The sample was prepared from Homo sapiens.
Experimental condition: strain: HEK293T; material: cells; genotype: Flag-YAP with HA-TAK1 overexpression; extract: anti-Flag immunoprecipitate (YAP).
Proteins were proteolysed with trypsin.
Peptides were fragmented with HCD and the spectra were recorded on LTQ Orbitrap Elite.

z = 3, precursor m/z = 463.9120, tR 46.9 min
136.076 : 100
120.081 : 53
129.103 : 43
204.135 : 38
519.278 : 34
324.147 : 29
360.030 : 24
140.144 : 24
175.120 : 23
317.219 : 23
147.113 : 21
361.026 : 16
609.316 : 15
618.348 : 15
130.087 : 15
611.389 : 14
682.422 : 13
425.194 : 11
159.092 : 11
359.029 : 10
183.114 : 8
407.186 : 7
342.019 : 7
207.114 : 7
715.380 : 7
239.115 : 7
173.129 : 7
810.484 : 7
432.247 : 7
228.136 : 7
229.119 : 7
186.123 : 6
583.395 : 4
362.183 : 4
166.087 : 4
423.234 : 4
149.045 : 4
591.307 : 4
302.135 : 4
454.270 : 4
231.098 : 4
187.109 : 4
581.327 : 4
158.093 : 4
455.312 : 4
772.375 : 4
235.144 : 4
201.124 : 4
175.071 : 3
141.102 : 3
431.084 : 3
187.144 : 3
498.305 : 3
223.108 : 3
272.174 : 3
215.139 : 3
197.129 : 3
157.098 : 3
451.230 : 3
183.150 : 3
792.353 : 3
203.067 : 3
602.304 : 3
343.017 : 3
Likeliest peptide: WHTLAYVSDLGK
Probability: 0.99
Modified residues: none
Molecular formula: C65H96N16O18
Precursor mass error: +3.8 ppm
Cleavages seen: 9 of 11
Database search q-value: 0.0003
Stretches of unproven order: W1-H2, L4-A5
Fragment annotation: 129.10: y1-H2O, 130.09: y1-NH3, 136.08: Imm-Y, 147.11: y1, 159.09: Imm-W, 175.07: internal SD-CO, 186.12: y2-H2O, 187.11: y2-NH3, 187.14: internal TL-CO, 197.13: internal TL-H2O, 201.12: internal DL-CO, 203.07: internal SD, 204.14: y2, 215.14: internal TL, 229.12: internal DL, 239.12: internal HT, 302.14: internal VSD, 317.22: y3, 324.15: b2, 407.19: b3-H2O, 423.23: internal HTLA, 425.19: b3, 432.25: y4, 519.28: y5, 591.31: b5-H2O, 609.32: b5, 618.35: y6, 772.38: b6